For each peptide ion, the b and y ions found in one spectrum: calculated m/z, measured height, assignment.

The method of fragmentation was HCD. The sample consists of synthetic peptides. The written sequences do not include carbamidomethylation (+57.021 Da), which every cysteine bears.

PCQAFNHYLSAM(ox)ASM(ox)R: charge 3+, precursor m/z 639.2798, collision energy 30
175.119 145 y1
258.091 468 b2
386.149 142 b3
428.182 999 b7^2
457.186 155 b4
480.223 173 y4
509.714 650 b8^2
566.256 296 b9^2
609.772 165 b10^2
627.259 95 y5
698.296 124 y6
718.298 355 b6
765.845 195 y13^2
785.328 488 y7
829.874 210 y14^2
855.357 190 b7
898.412 411 y8
909.890 224 y15^2
1061.475 168 y9

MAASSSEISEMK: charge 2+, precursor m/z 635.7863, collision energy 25
147.113 42 y1
203.085 683 b2
274.122 373 b3
278.153 75 y2
361.154 115 b4
407.196 34 y3
448.186 23 b5
455.713 13 y8^2
494.228 158 y4
499.229 24 y9^2
534.747 64 y10^2
535.218 5 b6
570.266 50 y11^2
607.312 92 y5
664.261 26 b7
736.355 97 y6
777.345 25 b8
823.387 281 y7
864.377 8 b9
910.419 453 y8
993.419 13 b10
997.451 656 y9
1068.488 999 y10
1124.460 12 b11
1139.525 349 y11

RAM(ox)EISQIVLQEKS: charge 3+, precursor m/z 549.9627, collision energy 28
106.050 95 y1
188.094 10 b3^2
228.146 15 b2
234.145 166 y2
246.127 10 y4^2
252.615 103 b4^2
302.669 79 y5^2
309.157 338 b5^2
352.203 120 y6^2
352.673 369 b6^2
363.187 195 y3
375.181 100 b3
408.745 64 y7^2
416.703 132 b7^2
472.774 20 y8^2
473.245 415 b8^2
491.246 345 y4
504.223 583 b4
516.290 15 y9^2
522.779 144 b9^2
579.321 16 b10^2
604.330 871 y5
617.308 555 b5
703.398 908 y6
707.872 20 b12^2
816.483 374 y7
832.398 999 b7
944.541 71 y8
945.482 337 b8
1031.573 93 y9
1044.551 94 b9
1157.635 23 b10
1285.693 7 b11
1414.736 13 b12

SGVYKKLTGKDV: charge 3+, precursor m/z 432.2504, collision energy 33
118.086 146 y1
145.061 449 b2
233.113 239 y2
244.129 355 b3
260.142 31 y5^2
316.684 8 y6^2
332.195 7 b6^2
361.208 147 y3
380.732 73 y7^2
388.737 85 b7^2
407.193 59 b4
418.230 285 y4
439.261 9 b8^2
444.779 255 y8^2
467.771 248 b9^2
519.277 463 y5
526.311 999 y9^2
531.819 263 b10^2
535.287 26 b5
575.845 222 y10^2
589.332 151 b11^2
604.356 356 y11^2
632.361 195 y6
663.382 68 b6
760.456 317 y7
776.466 26 b7
877.514 14 b8
888.551 99 y8
934.536 52 b9
1051.615 56 y9

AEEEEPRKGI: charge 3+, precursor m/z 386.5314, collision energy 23
132.102 5 y1
189.123 10 y2
201.087 211 b2
285.690 148 y5^2
317.218 5 y3
330.130 11 b3
350.211 47 y6^2
414.732 108 y7^2
459.172 7 b4
473.319 9 y4
479.254 999 y8^2
513.746 4 b9^2
543.775 534 y9^2
570.372 148 y5
588.215 4 b5
699.415 59 y6
828.457 28 y7
957.500 2 y8

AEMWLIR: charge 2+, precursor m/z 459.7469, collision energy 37
175.119 585 y1
201.087 696 b2
288.203 273 y2
294.187 11 y4^2
332.127 25 b3
401.287 639 y3
518.207 12 b4
587.366 999 y4
718.407 893 y5
847.449 81 y6

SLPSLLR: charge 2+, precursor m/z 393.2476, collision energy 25
175.119 18 y1
201.123 102 b2
244.663 1 y4^2
288.203 12 y2
293.190 999 y5^2
298.176 8 b3
349.732 3 y6^2
385.208 1 b4
401.287 48 y3
488.319 144 y4
585.372 581 y5

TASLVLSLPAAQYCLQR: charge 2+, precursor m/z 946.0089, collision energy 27
173.092 9 b2
175.119 18 y1
260.124 19 b3
303.178 11 y2
373.208 54 b4
416.262 8 y3
472.277 72 b5
553.774 13 y9^2
576.292 17 y4
585.361 36 b6
610.316 9 y10^2
672.393 35 b7
739.356 24 y5
785.477 21 b8
867.414 26 y6
938.451 33 y7
1009.488 21 y8
1106.541 999 y9
1219.625 111 y10
1306.657 222 y11
1315.726 5 b13
1419.741 182 y12
1518.810 45 y13

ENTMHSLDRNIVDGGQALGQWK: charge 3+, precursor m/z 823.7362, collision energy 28
147.113 304 y1
244.093 125 b2
333.192 323 y2
345.140 296 b3
518.272 269 y4
599.767 291 b10^2
631.356 195 y5
656.309 475 b11^2
702.393 134 y6
705.843 432 b12^2
763.357 496 b13^2
771.413 279 y14^2
791.868 195 b14^2
828.926 246 y15^2
884.408 437 b16^2
919.926 334 b17^2
928.984 737 y17^2
944.495 568 y9
976.468 131 b18^2
997.514 999 y18^2
1004.979 164 b19^2
1059.522 677 y10
1063.034 274 y19^2
1069.008 259 b20^2
1113.558 134 y20^2
1158.590 404 y11

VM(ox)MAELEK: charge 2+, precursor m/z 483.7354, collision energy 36
147.113 999 y1
247.111 586 b2
276.155 538 y2
378.152 79 b3
389.239 623 y3
434.201 28 y7^2
449.189 46 b4
518.282 374 y4
578.231 32 b5
589.319 671 y5
720.360 899 y6
867.395 264 y7